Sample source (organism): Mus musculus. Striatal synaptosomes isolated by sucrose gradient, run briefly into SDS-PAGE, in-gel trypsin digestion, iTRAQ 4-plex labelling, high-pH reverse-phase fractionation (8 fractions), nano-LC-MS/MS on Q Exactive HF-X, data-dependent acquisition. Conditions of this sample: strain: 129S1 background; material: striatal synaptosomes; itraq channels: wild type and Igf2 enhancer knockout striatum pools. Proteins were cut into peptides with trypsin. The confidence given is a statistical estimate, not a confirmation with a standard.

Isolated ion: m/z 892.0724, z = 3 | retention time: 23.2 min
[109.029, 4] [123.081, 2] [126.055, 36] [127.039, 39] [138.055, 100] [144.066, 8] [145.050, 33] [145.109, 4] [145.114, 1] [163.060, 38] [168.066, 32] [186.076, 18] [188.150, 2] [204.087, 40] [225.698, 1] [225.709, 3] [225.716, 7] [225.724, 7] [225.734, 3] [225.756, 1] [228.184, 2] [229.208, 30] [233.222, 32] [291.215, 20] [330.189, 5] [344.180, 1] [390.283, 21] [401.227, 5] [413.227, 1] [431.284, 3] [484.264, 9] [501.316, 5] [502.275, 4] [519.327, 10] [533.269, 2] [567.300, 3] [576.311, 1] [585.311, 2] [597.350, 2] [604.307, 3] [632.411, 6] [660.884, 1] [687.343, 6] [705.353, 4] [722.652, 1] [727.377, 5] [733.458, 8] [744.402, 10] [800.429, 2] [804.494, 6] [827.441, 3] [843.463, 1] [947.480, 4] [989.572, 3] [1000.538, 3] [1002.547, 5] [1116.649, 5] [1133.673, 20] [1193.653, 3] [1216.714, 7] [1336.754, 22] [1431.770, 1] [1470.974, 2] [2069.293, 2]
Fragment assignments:
m/z 291.22: y1 +K(+144.10)
m/z 390.28: y2 +V
m/z 519.33: y3 +E
m/z 632.41: y4 +I
m/z 733.46: y5 +T
m/z 804.49: y6 +A
m/z 330.19: b2 +(+144.10)-AN
m/z 401.23: b3 +A
m/z 502.28: b4 +T
m/z 744.40: b6 +IE
m/z 843.46: b7 +V
m/z 501.32: y3-H2O
m/z 484.26: b4-H2O
m/z 597.35: b5-H2O
m/z 727.38: b6-NH3
m/z 188.15: a1
m/z 138.06: HexNAc fragment
m/z 144.07: HexNAc fragment
m/z 168.07: HexNAc-2H2O
m/z 186.08: HexNAc-H2O
m/z 204.09: HexNAc
m/z 1133.67: Y0
m/z 1336.75: Y1
m/z 344.18: internal-TIE
m/z 145.11: cleaved tag
Sequence: (+144.10)-AN(+1540.53)ATIEVK(+144.10) (0.90)
PTMs: an iTRAQ 4-plex tag on the N-terminus, an N-glycan of composition HexNAc2Hex7 on N2 and an iTRAQ 4-plex tag on K8
Monoisotopic mass: 2673.1981 Da
Mass error: -1.0 ppm
Intensity explained: 55%
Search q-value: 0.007